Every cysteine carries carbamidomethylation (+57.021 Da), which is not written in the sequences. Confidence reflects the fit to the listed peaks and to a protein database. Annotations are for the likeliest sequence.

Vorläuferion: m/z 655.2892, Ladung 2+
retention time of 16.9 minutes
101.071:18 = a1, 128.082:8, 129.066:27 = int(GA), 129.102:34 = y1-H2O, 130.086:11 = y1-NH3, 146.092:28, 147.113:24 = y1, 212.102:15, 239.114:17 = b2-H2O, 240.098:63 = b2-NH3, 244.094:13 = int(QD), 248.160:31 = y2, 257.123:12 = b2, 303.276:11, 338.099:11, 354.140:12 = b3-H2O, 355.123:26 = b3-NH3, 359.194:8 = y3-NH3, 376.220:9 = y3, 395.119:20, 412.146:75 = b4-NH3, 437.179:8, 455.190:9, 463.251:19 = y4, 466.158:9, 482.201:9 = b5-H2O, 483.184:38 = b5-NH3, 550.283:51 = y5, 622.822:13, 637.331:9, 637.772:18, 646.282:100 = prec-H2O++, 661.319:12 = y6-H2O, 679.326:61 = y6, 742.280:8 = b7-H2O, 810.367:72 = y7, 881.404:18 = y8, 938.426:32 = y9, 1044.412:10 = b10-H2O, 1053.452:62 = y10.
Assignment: QQDGAMESSQTK 99%
Mods: none | Molecular formula: C50H84N16O23S | Precursor mass error: +1.7 ppm | Protein match: Plasma membrane calcium-transporting ATPase 3 (ATP2B3, Q16720) | Stretches of unproven order: none

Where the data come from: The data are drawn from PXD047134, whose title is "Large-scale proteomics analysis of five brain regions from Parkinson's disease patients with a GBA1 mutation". Species sampled: Homo sapiens. Sample conditions: material: brain tissue; clinical group: idiopathic Parkinson's disease. The enzyme used for digestion was trypsin. Mass spectrometer Q Exactive HF, fragmentation HCD.